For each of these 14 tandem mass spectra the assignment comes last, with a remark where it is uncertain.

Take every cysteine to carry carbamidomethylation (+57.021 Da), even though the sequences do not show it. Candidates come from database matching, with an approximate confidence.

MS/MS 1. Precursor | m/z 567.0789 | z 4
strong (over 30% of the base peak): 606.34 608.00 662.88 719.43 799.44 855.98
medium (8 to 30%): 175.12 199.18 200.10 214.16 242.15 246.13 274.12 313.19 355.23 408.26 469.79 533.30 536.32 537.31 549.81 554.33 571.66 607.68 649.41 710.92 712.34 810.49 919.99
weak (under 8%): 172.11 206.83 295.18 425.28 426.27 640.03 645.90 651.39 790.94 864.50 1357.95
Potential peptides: {"QALLQLCLLLCHRFPLIR picked at isotope +1": "99%"}
Calculated monoisotopic mass: 2263.2810 Da
Source protein: Tubulin-specific chaperone D (TBCD, Q9BTW9)
Protein positions: 1108-1125
Observed mass: 2264.286 Da (M+1 peak)
Stretches of unproven order: Q1-A2, H12-I17
Ions assigned: 172.11 [a2]; 175.12 [y1]; 200.10 [b2]; 214.16 [int LQ-CO]; 242.15 [int LQ]; 246.13 [int LC-CO]; 274.12 [int LC]; 295.18 [b3-H2O]; 313.19 [b3]; 355.23 [int LLQ]; 408.26 [b4-H2O]; 426.27 [b4]; 469.79 [y7^2]; 533.30 [y12^3]; 536.32 [b5-H2O]; 537.31 [b5-NH3]; 549.81 [y8^2]; 554.33 [b5]; 606.34 [y9^2]; 649.41 [b6-H2O]; 651.39 [y15^3]; 662.88 [y10^2]; 710.92 [y11-NH3^2]; 719.43 [y11^2]; 790.94 [y12-NH3^2]; 799.44 [y12^2]; 855.98 [y13^2]

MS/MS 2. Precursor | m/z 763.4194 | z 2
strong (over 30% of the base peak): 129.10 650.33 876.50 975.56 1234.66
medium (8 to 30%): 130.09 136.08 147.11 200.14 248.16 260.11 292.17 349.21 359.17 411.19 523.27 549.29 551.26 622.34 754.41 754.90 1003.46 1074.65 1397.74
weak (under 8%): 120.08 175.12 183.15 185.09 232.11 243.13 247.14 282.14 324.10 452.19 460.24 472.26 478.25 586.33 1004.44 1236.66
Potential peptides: {"KYCVVLLTAETTK": "99%"}
Calculated monoisotopic mass: 1524.8222 Da
Source protein: DnaJ homolog subfamily C member 16 (DNAJC16, Q9Y2G8)
Protein positions: 385-397
Observed mass: 1524.824 Da
Stretches of unproven order: none
Ions assigned: 129.10 [y1-H2O]; 130.09 [y1-NH3]; 136.08 [Imm-Y]; 147.11 [y1]; 232.11 [int CV-CO]; 248.16 [y2]; 260.11 [int CV]; 292.17 [b2]; 324.10 [int YC]; 349.21 [y3]; 359.17 [int CVV]; 452.19 [b3]; 460.24 [y4-H2O]; 472.26 [int CVVL]; 478.25 [y4]; 523.27 [a4]; 549.29 [y5]; 551.26 [b4]; 622.34 [a5]; 650.33 [b5]; 754.41 [prec-H2O^2]; 754.90 [prec-NH3^2]; 876.50 [b7]; 975.56 [y9]; 1074.65 [y10]; 1234.66 [y11]; 1397.74 [y12]

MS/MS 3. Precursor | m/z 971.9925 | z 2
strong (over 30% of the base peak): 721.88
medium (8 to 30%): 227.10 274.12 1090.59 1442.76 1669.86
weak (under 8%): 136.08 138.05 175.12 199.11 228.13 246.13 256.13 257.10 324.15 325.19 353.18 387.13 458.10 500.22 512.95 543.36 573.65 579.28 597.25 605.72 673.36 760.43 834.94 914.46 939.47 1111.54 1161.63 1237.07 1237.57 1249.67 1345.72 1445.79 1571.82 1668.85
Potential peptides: {"LCPEPPSAPSEYAGLVVR picked at isotope +1": "99%"}
Calculated monoisotopic mass: 1940.9666 Da
Source protein: Coiled-coil domain-containing protein 142 (CCDC142, Q17RM4)
Protein positions: 537-554
Observed mass: 1941.970 Da (M+1 peak)
Stretches of unproven order: L1-C2, P6-S7, P9-A13, G14-V17
Ions assigned: 136.08 [Imm-Y]; 175.12 [y1]; 199.11 [int PE-CO]; 227.10 [int PE]; 246.13 [a2]; 256.13 [int PSA]; 274.12 [b2]; 324.15 [int PEP]; 353.18 [int PPSA]; 387.13 [int CPE]; 500.22 [b4]; 543.36 [y5]; 579.28 [int PEPPSA]; 673.36 [y13^2]; 721.88 [y14^2]; 760.43 [y7-NH3]; 834.94 [y16^2]; 1090.59 [y10]; 1161.63 [y11]; 1345.72 [y13]; 1442.76 [y14]; 1571.82 [y15]

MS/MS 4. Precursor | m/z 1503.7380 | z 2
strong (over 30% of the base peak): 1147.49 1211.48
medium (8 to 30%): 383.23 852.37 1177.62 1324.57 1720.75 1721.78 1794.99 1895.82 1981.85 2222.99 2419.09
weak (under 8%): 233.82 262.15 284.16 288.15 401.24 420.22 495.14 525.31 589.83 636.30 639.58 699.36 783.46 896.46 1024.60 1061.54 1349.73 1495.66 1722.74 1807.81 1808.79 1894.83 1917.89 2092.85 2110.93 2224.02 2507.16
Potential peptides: no peptide assigned
Observed mass: 3005.461 Da

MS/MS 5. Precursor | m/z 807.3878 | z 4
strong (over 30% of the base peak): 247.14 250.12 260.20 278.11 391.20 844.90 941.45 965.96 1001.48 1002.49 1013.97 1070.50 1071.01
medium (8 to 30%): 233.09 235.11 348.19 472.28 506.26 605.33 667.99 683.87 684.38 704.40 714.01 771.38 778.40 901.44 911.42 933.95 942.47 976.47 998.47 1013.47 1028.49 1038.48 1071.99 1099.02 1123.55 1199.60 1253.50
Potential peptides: unidentified
Observed mass: 3225.522 Da

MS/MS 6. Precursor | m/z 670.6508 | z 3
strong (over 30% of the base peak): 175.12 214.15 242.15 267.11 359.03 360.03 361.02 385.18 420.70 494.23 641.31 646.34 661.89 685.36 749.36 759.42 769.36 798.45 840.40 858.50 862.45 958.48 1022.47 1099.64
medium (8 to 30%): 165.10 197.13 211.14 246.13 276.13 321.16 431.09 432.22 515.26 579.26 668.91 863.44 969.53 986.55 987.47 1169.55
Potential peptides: {"HEINFQAFCLGLM[Oxidation]QER picked at isotope +1": "99%"}
Calculated monoisotopic mass: 2007.9295 Da
Source protein: Integrator complex subunit 1 (INTS1, Q8N201)
Protein positions: 508-523
Observed mass: 2008.931 Da (M+1 peak)
Stretches of unproven order: H1-E2, I3-N4, G11-L12, Q14-E15
Ions assigned: 175.12 [y1]; 267.11 [b2]; 276.13 [int FQ]; 321.16 [b5^2]; 385.18 [b6^2]; 420.70 [b7^2]; 432.22 [y3]; 494.23 [b4]; 515.26 [y4-CH4SO]; 579.26 [y4]; 641.31 [b5]; 685.36 [y6-CH4SO]; 749.36 [y6]; 769.36 [b6]; 798.45 [y7-CH4SO]; 840.40 [b7]; 862.45 [y7]; 863.44 [y7 iso1]; 958.48 [y8-CH4SO]; 987.47 [b8]; 1022.47 [y8]; 1169.55 [y9]

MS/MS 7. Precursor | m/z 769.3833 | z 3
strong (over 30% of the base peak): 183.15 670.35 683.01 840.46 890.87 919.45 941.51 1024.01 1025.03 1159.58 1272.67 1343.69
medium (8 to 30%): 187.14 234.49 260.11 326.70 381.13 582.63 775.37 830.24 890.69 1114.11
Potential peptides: not identified
Observed mass: 2305.128 Da

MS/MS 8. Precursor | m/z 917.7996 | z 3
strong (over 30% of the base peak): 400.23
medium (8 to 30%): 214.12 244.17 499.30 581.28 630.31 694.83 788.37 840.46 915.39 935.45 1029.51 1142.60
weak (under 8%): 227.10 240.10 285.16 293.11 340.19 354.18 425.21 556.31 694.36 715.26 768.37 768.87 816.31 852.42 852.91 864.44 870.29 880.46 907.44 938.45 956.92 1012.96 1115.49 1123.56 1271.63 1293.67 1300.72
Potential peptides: no peptide assigned
Observed mass: 2750.377 Da

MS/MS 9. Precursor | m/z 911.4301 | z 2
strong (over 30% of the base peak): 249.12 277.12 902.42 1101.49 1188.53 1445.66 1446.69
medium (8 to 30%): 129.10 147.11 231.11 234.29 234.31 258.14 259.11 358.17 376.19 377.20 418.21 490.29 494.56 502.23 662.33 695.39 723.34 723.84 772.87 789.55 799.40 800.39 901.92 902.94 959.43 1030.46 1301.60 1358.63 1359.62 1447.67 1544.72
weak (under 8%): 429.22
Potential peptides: {"EFVSGLSAACHGDLTEK picked at isotope +1": "99%"}
Calculated monoisotopic mass: 1819.8411 Da
Source protein: TBC1 domain family member 9 (TBC1D9, Q6ZT07)
Protein positions: 910-926
Observed mass: 1820.846 Da (M+1 peak)
Stretches of unproven order: E1-F2, A9-C10, G12-D13, T15-E16
Ions assigned: 129.10 [y1-H2O]; 147.11 [y1]; 249.12 [a2]; 258.14 [y2-H2O]; 259.11 [b2-H2O]; 277.12 [b2]; 358.17 [b3-H2O]; 376.19 [b3]; 377.20 [y3]; 490.29 [y4]; 502.23 [b5-H2O]; 662.33 [y6]; 723.34 [y14^2]; 723.84 [y14^2 iso1]; 772.87 [y15^2]; 799.40 [y7]; 800.39 [y7 iso1]; 901.92 [prec-H2O^2]; 902.42 [prec-NH3^2]; 1030.46 [y9]; 1101.49 [y10]; 1188.53 [y11]; 1301.60 [y12]; 1358.63 [y13]; 1359.62 [y13 iso1]; 1445.66 [y14]; 1446.69 [y14 iso1]; 1447.67 [y14 iso2]; 1544.72 [y15]

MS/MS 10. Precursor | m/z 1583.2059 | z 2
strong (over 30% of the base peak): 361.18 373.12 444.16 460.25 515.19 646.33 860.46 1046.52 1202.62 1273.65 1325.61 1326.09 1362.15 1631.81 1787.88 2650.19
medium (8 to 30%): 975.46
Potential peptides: no peptide assigned
Observed mass: 3164.397 Da

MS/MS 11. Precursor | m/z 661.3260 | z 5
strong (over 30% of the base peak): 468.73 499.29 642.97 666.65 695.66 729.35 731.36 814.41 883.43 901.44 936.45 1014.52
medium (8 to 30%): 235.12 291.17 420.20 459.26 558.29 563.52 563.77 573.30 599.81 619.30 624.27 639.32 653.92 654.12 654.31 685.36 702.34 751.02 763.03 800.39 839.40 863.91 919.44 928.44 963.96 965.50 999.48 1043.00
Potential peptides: no confident match
Observed mass: 3301.594 Da

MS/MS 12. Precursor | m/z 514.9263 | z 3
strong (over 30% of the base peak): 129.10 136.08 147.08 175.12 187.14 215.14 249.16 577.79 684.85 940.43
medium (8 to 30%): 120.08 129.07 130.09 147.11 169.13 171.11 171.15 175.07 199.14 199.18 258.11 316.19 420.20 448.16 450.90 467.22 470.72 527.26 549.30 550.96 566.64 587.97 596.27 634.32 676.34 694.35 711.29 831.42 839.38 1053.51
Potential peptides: unknown
Observed mass: 1541.757 Da

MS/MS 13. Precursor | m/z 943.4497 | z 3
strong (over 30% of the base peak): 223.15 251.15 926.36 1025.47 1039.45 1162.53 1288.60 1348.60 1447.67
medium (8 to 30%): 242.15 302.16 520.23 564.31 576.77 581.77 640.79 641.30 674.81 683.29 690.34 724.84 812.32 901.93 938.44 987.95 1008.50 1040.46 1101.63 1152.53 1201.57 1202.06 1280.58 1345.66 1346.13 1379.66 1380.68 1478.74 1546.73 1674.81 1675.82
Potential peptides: none found
Observed mass: 2827.327 Da

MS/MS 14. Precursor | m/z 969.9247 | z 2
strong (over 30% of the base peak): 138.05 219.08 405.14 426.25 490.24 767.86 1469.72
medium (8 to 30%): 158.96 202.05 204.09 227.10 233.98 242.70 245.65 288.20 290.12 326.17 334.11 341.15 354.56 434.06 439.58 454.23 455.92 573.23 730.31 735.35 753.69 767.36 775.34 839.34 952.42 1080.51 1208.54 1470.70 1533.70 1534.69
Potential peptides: {"AM[Oxidation]ADPEVQQIM[Oxidation]SDPAM[Oxidation]R picked at isotope +1": "99%"}
Calculated monoisotopic mass: 1936.8329 Da
Source protein: Stress-induced-phosphoprotein 1 (STIP1, P31948)
Protein positions: 489-505
Observed mass: 1937.835 Da (M+1 peak)
Stretches of unproven order: A1-M2, P5-V7, M11-D13, P14-R17
Ions assigned: 219.08 [b2]; 227.10 [int PE]; 290.12 [b3]; 326.17 [int PEV]; 334.11 [int M[Oxidation]AD]; 341.15 [b4-CH4SO]; 405.14 [b4]; 426.25 [y4-CH4SO]; 454.23 [int PEVQ]; 490.24 [y4]; 730.31 [b7]; 735.35 [y13-CH4SO^2]; 767.36 [y13^2]; 767.86 [y13^2 iso1]; 775.34 [y7-CH4SO]; 839.34 [y7]; 952.42 [y8]; 1208.54 [y10]; 1469.72 [y13-CH4SO]; 1470.70 [y13-CH4SO iso1]; 1533.70 [y13]; 1534.69 [y13 iso1]

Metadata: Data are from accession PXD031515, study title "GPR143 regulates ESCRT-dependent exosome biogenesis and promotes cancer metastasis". The sample derives from Homo sapiens. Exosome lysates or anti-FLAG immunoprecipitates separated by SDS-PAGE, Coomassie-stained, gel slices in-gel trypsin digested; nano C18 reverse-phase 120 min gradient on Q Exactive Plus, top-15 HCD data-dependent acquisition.